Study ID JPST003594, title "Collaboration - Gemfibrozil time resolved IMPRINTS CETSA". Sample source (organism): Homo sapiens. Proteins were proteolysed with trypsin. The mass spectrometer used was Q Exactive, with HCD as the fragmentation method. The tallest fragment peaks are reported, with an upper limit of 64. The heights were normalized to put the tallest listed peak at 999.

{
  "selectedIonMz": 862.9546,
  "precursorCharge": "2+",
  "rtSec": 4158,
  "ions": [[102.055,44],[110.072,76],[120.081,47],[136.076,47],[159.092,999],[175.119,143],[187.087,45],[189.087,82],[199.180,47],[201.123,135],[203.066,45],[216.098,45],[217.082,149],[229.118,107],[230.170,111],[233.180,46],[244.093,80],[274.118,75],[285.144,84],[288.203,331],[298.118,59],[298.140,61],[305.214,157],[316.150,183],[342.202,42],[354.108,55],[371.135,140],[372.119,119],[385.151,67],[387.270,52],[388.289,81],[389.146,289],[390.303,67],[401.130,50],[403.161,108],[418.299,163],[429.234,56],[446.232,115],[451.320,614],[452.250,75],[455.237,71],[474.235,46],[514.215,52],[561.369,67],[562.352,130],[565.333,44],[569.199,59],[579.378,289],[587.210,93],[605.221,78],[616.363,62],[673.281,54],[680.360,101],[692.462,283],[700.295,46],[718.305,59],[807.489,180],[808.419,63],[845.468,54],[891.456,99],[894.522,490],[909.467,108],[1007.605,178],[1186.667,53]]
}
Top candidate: SEWSDLLSDLQK(+304.21) [99%]
Chemical formula: C70[13C]7H122N16[15N]2O26
Matched intensity: 65%
Cleavages seen: 9 of 11
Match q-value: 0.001
Protein: ATP-dependent 6-phosphofructokinase, muscle type (PFKM, P08237)
Species: Homo sapiens
Order not fixed by the main ion series: S1-E2, S4-D5
Peak annotations: 102.06 = immonium E, 159.09 = immonium W, 189.09 = a2, 201.12 = int. LS, 203.07 = int. SD, 217.08 = b2, 229.12 = int. DL, 274.12 = int. WS, 298.14 = int. SDL-H2O, 305.21 = intact tag, 316.15 = int. SDL, 342.20 = int. DLL, 371.14 = int. WSD-H2O, 385.15 = b3-H2O, 389.15 = int. WSD, 403.16 = b3, 429.23 = int. SDLL, 451.32 = y1, 561.37 = y2-H2O, 562.35 = y2-NH3, 579.38 = y2, 587.21 = b5-H2O, 605.22 = b5, 692.46 = y3, 700.30 = b6-H2O, 718.31 = b6, 807.49 = y4, 894.52 = y5, 1007.61 = y6